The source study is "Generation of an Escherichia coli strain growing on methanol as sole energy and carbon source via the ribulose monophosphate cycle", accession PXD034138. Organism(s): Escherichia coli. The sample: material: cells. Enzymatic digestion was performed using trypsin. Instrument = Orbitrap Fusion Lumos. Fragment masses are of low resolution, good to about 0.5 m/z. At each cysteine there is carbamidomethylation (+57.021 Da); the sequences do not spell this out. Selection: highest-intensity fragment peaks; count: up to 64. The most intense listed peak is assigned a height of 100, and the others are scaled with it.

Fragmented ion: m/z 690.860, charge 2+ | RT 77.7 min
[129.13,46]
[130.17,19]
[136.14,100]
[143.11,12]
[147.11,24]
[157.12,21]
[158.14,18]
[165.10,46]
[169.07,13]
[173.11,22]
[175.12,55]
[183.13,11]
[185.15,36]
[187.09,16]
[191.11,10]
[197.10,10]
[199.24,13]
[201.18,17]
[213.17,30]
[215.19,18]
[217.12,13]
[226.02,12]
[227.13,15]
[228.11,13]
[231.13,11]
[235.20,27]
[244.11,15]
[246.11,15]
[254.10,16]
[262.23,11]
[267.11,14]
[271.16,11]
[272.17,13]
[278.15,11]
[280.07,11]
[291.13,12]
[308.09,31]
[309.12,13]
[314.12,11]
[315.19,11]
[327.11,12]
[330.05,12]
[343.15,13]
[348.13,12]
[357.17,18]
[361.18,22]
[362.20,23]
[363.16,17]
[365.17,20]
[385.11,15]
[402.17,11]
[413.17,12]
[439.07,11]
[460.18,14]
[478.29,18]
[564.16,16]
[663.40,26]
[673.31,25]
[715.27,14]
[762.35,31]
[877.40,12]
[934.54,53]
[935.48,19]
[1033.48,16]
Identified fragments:
- y1 +R, 175.12
- y2 +S, 262.23
- y6, 564.16
- y7 +V, 663.40
- y8 +V, 762.35
- y9 +D, 877.40
- y10 +G, 934.54
- y11 +V, 1033.48
- b2 +LA, 185.15
- b3 +Y, 348.13
- y2-H2O, 244.11
- a2 or y1-H2O, 157.12
- immonium Y, 136.14
- y10 isotope, 935.48
Candidates, best first:
* LAYVGDVVGTGSSR - high, 99%
Formula: C59H97N17O21
Theoretical neutral mass: 1379.7045 Da
Share of listed intensity explained: 33%
Bonds covered: 9 of 13
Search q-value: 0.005
Protein's organism: Escherichia coli
Precursor neutral mass: 1379.705 Da
Peptide ends: one end was not made by the enzyme
Order not fixed by the main ion series: L1-A2, G9-S12